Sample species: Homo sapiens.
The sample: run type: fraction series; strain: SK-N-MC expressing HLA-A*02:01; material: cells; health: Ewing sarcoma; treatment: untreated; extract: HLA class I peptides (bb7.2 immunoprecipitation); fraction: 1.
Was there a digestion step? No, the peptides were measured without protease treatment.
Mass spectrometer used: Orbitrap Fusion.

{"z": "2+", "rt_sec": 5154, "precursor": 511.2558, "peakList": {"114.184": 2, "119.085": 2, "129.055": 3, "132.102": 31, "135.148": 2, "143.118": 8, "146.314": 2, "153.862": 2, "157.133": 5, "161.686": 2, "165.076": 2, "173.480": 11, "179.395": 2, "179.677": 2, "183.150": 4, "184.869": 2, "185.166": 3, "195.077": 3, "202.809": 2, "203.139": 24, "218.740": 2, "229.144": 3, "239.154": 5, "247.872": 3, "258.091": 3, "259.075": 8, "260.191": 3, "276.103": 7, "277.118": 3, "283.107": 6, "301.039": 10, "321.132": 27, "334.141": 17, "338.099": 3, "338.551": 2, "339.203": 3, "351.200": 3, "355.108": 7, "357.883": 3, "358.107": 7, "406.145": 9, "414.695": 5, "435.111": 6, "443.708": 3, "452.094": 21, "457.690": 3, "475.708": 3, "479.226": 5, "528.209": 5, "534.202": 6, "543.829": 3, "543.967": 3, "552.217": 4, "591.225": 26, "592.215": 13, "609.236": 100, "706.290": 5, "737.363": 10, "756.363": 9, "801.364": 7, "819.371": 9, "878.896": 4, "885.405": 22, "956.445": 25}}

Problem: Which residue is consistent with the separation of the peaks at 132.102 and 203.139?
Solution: The residue matching the gap of 71.037 is alanine (A), residue mass 71.037.

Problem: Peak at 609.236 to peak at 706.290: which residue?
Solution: Here the gap is 97.054, a match for proline (P) with its residue mass of 97.053.

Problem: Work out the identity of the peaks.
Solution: y1 (132.102), y2 (203.139), b2 (276.103), b4 (552.217), b5 (609.236), b6 (706.290), b7 (819.371), b2-H2O (258.091), b2-NH3 (259.075), b3-NH3 (406.145), b4-H2O (534.202), b5-H2O (591.225), b5-NH3 (592.215), b7-H2O (801.364), FE internal (277.118), FEG internal (334.141), GPLA internal (339.203)

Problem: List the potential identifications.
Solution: QM[Oxidation]FEGPLAL
Certainty: high

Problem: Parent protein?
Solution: Threonylcarbamoyl-AMP synthase (YRDC, Q86U90), residues 185 to 193.